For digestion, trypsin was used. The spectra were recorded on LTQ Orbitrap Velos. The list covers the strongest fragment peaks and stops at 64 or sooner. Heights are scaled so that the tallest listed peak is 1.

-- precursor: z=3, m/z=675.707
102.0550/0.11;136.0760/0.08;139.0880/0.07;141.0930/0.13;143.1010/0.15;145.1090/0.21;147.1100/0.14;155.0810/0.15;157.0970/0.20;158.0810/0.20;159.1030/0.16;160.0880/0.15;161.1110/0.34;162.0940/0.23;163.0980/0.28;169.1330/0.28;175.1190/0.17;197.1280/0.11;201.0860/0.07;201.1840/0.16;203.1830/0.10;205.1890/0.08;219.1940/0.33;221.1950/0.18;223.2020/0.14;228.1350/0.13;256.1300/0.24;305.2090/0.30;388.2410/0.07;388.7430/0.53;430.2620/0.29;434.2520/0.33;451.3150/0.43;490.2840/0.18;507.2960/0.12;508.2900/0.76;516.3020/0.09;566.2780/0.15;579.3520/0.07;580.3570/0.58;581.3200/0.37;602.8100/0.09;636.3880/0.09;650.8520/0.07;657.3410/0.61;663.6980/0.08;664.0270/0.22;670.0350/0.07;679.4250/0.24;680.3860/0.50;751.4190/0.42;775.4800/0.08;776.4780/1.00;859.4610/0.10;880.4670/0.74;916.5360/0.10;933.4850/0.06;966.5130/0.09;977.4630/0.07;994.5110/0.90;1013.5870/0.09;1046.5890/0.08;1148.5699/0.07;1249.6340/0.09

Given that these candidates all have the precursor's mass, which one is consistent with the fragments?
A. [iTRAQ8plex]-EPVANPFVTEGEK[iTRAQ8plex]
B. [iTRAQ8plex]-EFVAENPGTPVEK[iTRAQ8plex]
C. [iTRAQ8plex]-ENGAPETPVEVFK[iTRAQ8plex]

Option: B; peptide: [iTRAQ8plex]-EFVAENPGTPVEK[iTRAQ8plex]. In terms of matched b and y ions, the counts are 3 for A, 13 for B and 2 for C.

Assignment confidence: 99%
Ions assigned: 102.0550 immonium E, 155.0810 int PG, 169.1330 int PV-CO, 197.1280 int PV, 201.0860 int AE, 256.1300 int PGT, 305.2090 whole tag, 388.7430 y4++, 430.2620 y5-H2O++, 434.2520 b1+, 451.3150 y1+, 507.2960 y7-H2O++, 516.3020 y7++, 580.3570 y2+, 581.3200 b2+, 670.0350 p-NH3+++, 679.4250 y3+, 680.3860 b3+, 751.4190 b4+, 776.4780 y4+, 880.4670 b5+, 916.5360 y6-H2O+, 966.5130 a6+, 994.5110 b6+, 1013.5870 y7-H2O+, 1249.6340 b9+